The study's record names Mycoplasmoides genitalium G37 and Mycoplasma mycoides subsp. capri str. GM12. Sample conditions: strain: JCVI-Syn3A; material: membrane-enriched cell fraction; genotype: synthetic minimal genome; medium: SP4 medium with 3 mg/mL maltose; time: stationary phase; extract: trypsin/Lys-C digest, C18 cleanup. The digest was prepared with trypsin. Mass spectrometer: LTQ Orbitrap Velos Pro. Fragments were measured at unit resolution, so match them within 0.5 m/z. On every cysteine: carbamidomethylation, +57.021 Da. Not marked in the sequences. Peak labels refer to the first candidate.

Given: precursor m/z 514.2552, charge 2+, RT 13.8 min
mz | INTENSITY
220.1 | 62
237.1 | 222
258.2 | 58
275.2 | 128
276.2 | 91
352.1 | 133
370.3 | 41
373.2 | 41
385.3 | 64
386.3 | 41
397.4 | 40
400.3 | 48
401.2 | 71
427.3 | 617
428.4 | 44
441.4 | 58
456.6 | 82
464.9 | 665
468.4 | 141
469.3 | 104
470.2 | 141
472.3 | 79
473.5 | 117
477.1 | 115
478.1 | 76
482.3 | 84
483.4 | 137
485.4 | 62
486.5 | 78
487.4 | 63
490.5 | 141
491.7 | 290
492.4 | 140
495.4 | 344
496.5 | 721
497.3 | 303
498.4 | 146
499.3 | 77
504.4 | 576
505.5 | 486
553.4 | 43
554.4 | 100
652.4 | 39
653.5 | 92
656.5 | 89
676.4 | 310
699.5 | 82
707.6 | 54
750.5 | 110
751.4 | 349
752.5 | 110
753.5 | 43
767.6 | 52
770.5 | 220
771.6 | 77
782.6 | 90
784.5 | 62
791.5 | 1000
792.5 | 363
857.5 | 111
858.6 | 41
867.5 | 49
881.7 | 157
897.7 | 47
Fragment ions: 237.1: b2+, 258.2: y2-H2O+, 352.1: b3+, 464.9: y8++, 472.3: y4-H2O+, 490.5: y4+, 676.4: y6+, 791.5: y7+, 792.5: y7+ iso1, 881.7: b8+
Sequences that fit:
1. VHDGETIEK (confident, 99%)
PTMs: none; Theoretical neutral mass: 1026.4982 Da; Precursor error: -2.3 ppm; Matched intensity: 29%; Cleavages seen: 5 of 8; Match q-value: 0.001; Protein: Small ribosomal subunit protein bS21 (rpsU, A0AAE2JSU8); Location: 6-14